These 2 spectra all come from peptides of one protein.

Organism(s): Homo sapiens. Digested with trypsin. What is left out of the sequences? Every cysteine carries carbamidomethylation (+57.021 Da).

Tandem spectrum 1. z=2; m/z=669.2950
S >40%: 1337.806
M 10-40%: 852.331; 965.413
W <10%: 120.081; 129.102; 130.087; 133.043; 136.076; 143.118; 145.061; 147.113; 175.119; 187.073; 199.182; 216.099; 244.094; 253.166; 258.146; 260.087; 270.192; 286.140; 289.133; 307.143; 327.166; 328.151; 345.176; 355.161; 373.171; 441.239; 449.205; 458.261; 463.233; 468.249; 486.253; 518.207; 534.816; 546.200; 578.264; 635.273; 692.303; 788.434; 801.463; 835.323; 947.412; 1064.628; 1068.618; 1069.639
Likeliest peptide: SN(deam)GLICGGN(deam)GVCK, probability 0.95
Fragment matches: 129.10 y1-H2O; 130.09 y1-NH3; 133.04 immonium C(cam); 147.11 y1; 260.09 b3; 286.14 internal N(deam)GL; 289.13 y2-H2O; 307.14 y2; 345.18 a4; 355.16 b4-H2O; 373.17 b4; 458.26 a5; 463.23 y4; 468.25 b5-H2O; 486.25 b5; 578.26 y5; 635.27 y6; 692.30 y7; 852.33 y8; 965.41 y9

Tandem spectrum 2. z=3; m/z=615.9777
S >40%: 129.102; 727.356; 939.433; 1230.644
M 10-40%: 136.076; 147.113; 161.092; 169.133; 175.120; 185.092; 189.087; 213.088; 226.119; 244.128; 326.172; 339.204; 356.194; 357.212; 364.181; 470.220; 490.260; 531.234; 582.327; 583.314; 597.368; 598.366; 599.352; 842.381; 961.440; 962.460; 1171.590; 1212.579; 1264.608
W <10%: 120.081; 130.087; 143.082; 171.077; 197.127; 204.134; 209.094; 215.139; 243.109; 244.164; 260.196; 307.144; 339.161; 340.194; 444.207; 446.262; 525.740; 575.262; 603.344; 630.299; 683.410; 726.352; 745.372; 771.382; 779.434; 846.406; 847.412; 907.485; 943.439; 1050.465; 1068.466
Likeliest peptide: DKLPQPVQ(deam)PDPVSHCK, probability 0.95
Fragment matches: 129.10 y1-H2O; 130.09 y1-NH3; 147.11 y1; 169.13 internal PV-CO; 185.09 internal PD-CO; 197.13 internal PV; 213.09 internal PD; 226.12 b2-H2O; 244.13 b2; 307.14 y2; 326.17 internal PVQ(deam); 339.20 b3-H2O; 340.19 b6^2; 357.21 b3; 364.18 y6^2; 444.21 y3; 470.22 y8^2; 525.74 y9-H2O^2; 531.23 y4; 575.26 y10-H2O^2; 582.33 b5; 630.30 y5; 727.36 y6; 745.37 y13^2; 842.38 y7; 907.49 b8; 939.43 y8; 1050.47 y9-H2O; 1068.47 y9; 1264.61 y11

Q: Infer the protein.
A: Integrin beta-1 (ITGB1, P05556).

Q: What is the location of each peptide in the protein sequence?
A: SNGLICGGNGVCK (563-575), DKLPQPVQPDPVSHCK (677-692).

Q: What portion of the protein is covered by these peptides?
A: 29 of 798 residues, which is 4%.